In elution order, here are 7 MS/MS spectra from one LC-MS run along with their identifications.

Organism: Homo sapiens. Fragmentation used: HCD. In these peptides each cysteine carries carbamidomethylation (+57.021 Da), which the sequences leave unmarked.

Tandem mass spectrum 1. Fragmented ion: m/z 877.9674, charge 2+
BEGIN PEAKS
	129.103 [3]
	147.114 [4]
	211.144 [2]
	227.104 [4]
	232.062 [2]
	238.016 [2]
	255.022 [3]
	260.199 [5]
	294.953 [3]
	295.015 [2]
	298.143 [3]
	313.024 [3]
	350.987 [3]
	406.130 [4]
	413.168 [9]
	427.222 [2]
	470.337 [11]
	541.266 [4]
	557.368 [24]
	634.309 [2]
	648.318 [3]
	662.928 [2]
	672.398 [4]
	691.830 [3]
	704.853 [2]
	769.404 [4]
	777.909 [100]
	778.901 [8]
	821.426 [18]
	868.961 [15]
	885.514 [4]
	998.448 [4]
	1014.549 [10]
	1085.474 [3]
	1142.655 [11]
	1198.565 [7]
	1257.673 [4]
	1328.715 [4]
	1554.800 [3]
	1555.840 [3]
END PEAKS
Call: LSPEADKENVDSPLLK
Probability: 99%
Competing matches: none
Fragment ions:
777.909 y14++
557.368 y5
821.426 y15++
868.961 prec-H2O++
470.337 y4
1142.655 y10
1014.549 y9
413.168 int. PEAD
1198.565 b11
260.199 y2
885.514 y8
1328.715 y12
1257.673 y11
541.266 int. PEADK
672.398 y6
147.114 y1
227.104 int. PE
691.830 b13++
298.143 int. PEA
1554.800 y14
129.103 y1-H2O
427.222 b4
211.144 int. PL

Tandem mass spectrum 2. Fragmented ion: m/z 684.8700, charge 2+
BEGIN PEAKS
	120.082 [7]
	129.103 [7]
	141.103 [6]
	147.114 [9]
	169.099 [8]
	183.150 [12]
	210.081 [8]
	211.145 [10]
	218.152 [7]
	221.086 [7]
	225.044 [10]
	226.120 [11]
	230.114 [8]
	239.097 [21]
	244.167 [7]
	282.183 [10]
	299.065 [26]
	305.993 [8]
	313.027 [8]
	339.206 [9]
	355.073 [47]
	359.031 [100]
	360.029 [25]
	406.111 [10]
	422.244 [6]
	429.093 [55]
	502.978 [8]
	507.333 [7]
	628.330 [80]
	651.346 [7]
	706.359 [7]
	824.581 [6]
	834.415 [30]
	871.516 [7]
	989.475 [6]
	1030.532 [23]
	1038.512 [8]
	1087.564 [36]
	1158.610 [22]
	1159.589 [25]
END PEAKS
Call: LPAGPVGASSWQAK
Probability: 99%
Competing matches: none
Fragment ions:
628.330 y13++
1087.564 y11
834.415 y8
1030.532 y10
1158.610 y12
183.150 a2
226.120 int. PAG
211.145 b2
282.183 b3
147.114 y1
339.206 b4
218.152 y2
129.103 y1-H2O
706.359 y6
422.244 int. PAGPV

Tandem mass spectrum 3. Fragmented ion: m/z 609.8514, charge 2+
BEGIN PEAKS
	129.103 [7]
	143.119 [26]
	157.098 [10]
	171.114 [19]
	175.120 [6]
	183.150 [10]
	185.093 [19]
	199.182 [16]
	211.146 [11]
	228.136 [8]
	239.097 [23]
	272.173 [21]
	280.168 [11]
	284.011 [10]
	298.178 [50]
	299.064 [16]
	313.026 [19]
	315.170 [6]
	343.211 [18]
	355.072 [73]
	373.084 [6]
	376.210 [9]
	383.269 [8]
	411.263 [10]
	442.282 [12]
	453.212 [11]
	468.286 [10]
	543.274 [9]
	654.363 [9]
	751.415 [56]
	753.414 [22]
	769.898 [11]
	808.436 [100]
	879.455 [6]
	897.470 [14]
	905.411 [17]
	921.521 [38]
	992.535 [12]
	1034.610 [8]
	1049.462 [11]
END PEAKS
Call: SPLLGPPVGEPR
Probability: 99%
Competing matches: none
Fragment ions:
808.436 y8
751.415 y7
298.178 b3
921.521 y9
143.119 int. LG-CO
272.173 y2
185.093 b2
171.114 int. LG
211.146 int. PL
280.168 b3-H2O
157.098 a2
468.286 b5
411.263 b4
183.150 int. PL-CO
376.210 y7++
654.363 y6
383.269 a4
1034.610 y10
175.120 y1

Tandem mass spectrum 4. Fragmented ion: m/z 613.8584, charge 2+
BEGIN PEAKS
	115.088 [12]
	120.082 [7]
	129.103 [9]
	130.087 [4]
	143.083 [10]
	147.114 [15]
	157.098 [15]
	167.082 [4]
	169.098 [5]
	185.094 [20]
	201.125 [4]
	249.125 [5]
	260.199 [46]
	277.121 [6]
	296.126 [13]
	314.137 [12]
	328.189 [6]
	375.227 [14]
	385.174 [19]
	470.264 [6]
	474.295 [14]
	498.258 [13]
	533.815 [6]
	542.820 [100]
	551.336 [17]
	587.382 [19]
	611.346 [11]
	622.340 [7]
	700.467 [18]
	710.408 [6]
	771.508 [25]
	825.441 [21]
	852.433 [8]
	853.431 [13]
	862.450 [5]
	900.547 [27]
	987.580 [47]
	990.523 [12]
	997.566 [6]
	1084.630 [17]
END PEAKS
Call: AAPSEALLVDIK
Probability: 99%
Competing matches: none
Fragment ions:
542.820 y10++
987.580 y9
260.199 y2
900.547 y8
771.508 y7
185.094 int. PS
587.382 y5
385.174 int. APSE
700.467 y6
1084.630 y10
157.098 int. PS-CO
147.114 y1
375.227 y3
474.295 y4
296.126 int. PSE-H2O
498.258 int. PSEAL
314.137 int. PSE
115.088 a2
611.346 int. PSEALL
143.083 b2
129.103 y1-H2O
533.815 y10-H2O++
328.189 int. LVD
169.098 int. AP
130.087 y1-NH3
167.082 int. PS-H2O

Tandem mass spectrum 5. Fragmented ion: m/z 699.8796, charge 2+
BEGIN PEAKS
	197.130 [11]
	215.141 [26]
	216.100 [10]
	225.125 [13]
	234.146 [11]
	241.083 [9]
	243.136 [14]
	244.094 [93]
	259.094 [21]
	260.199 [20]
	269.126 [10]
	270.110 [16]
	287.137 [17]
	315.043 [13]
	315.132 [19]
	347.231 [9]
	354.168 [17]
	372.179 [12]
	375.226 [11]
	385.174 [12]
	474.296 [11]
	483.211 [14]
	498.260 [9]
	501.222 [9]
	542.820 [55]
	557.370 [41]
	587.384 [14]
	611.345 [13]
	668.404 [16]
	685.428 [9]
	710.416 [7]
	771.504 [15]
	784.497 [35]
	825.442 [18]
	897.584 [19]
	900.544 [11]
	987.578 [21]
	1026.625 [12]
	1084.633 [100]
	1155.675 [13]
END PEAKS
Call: GDAAPSEALLVDIK
Probability: 99%
Competing matches: none
Fragment ions:
1084.633 y10
244.094 b3
542.820 y10++
987.578 y9
260.199 y2
315.132 b4
287.137 a4
771.504 y7
587.384 y5
611.345 int. PSEALL
1155.675 y11
385.174 int. APSE
900.544 y8
375.226 y3
474.296 y4
216.100 a3
498.260 int. PSEAL

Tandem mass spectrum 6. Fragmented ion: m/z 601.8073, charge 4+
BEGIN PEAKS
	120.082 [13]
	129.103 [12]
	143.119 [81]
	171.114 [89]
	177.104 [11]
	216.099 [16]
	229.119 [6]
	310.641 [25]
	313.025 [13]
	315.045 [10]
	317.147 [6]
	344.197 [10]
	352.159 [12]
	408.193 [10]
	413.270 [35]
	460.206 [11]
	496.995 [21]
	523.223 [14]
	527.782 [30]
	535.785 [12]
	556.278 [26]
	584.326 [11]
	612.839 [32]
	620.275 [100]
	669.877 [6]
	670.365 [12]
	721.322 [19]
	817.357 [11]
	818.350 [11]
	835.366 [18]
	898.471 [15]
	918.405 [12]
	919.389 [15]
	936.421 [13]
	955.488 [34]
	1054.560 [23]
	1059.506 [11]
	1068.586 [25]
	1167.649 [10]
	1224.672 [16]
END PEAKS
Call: VAVGSESRPLIDLMTNTPDM[+15.9949]NK
Probability: 90%
Competing matches: none
Fragment ions:
620.275 y5
171.114 b2
143.119 a2
612.839 b12++
556.278 y5-CH4SO
310.641 y5++
721.322 y6
835.366 y7
216.099 int. TN
1224.672 b12
919.389 y8-NH3
523.223 y4
936.421 y8
129.103 y1-H2O
918.405 y8-H2O
352.159 y6-H2O++
1059.506 y19-NH3++
817.357 y7-H2O
344.197 y3-CH4SO
408.193 y3
229.119 int. ID
317.147 int. TNT

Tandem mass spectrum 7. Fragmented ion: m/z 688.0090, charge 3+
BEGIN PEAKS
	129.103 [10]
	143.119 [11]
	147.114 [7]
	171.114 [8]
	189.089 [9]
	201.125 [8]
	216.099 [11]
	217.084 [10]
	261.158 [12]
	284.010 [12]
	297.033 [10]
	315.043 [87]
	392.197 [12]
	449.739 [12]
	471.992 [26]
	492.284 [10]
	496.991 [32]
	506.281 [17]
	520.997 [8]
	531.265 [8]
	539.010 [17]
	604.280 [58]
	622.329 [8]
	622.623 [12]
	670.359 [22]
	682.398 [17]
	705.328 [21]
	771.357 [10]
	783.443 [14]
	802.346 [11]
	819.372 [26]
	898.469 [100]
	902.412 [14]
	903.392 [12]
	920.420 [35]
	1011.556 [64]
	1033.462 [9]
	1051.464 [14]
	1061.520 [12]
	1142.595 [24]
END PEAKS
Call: SESRPLIDLMTNTPDMNK
Probability: 99%
Competing matches: none
Fragment ions:
898.469 b8
1011.556 b9
604.280 y5
920.420 y8
819.372 y7
1142.595 b10
670.359 b6
705.328 y6
506.281 b9++
1051.464 y9
783.443 b7
902.412 y8-H2O
392.197 y3
903.392 y8-NH3
449.739 b8++
261.158 y2
802.346 y7-NH3
216.099 int. TN
217.084 b2
129.103 y1-H2O
189.089 a2
622.329 b11++
147.114 y1